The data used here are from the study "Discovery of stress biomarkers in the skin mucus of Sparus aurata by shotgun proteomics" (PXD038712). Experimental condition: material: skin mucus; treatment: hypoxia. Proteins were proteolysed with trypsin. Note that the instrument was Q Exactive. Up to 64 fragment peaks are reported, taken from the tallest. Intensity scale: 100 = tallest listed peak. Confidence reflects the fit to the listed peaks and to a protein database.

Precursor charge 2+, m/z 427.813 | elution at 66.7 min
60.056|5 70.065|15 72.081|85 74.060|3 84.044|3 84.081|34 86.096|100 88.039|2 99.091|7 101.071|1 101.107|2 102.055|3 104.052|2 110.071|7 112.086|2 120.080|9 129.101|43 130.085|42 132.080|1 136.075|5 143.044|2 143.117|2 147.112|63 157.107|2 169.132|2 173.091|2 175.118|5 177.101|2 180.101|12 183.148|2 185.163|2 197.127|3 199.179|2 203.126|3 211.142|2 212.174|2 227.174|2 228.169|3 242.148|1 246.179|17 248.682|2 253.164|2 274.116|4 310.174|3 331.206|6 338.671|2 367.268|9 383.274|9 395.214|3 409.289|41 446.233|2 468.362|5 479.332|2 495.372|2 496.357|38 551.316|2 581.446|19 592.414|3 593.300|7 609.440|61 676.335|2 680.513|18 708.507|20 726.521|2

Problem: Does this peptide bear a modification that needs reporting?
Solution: No modification to report.

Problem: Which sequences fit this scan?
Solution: IIRLLVK, fairly high

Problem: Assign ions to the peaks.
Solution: [(147.112, "y1+"), (246.179, "y2+"), (227.174, "b2+"), (383.274, "b3+"), (496.357, "b4+"), (248.682, "b4++"), (609.440, "b5+"), (708.507, "b6+"), (129.101, "y1-H2O+"), (130.085, "y1-NH3+"), (228.169, "y2-H2O+"), (479.332, "b4-NH3+"), (592.414, "b5-NH3+"), (199.179, "a2+"), (468.362, "a4+"), (581.446, "a5+"), (680.513, "a6+"), (72.081, "imm(V)"), (84.081, "imm(K-NH3)"), (86.096, "imm(L/I)"), (101.107, "imm(K)"), (112.086, "imm(R-NH3)")]

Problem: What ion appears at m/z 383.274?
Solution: Ion b3+ is the peak at m/z 383.274: the first 3 residues (IIR), charge 1+.

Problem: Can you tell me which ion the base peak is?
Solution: The peak at m/z 86.096 is the ion imm(L/I), which here means the immonium ion of leucine or isoleucine.

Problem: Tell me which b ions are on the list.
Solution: b2, b3, b4, b5 and b6.

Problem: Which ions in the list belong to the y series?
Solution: y1 and y2.